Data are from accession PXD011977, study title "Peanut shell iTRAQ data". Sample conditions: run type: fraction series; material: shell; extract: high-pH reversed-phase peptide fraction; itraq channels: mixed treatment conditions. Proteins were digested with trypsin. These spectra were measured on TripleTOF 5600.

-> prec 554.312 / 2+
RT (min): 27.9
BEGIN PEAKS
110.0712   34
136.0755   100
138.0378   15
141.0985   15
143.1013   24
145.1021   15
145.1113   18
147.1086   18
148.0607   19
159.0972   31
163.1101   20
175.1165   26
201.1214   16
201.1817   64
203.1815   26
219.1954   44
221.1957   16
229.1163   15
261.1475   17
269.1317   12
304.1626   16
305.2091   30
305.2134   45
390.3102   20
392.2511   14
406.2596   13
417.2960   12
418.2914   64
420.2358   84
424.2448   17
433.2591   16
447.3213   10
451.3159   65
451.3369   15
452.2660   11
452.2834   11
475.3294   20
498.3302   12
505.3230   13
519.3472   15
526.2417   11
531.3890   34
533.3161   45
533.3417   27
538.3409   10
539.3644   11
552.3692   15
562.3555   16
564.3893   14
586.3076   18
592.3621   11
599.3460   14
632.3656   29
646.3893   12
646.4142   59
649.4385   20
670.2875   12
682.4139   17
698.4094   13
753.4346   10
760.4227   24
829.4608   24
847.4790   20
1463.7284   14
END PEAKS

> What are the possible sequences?
[iTRAQ8plex]-DLINSLE
Posterior probability: 95%

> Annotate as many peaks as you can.
148.0607 = y1, 261.1475 = y2, 305.2134 = cleaved tag, 392.2511 = a1, 420.2358 = b1, 505.3230 = a2, 533.3161 = b2, 646.4142 = b3, 829.4608 = b5-H2O, 847.4790 = b5

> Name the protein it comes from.
phosphoserine phosphatase (Ahy_B10g105265, A0A444X7N1), residues 325 to 331 (other genes whose proteins hold it: 1).

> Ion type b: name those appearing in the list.
b1, b2, b3 and b5.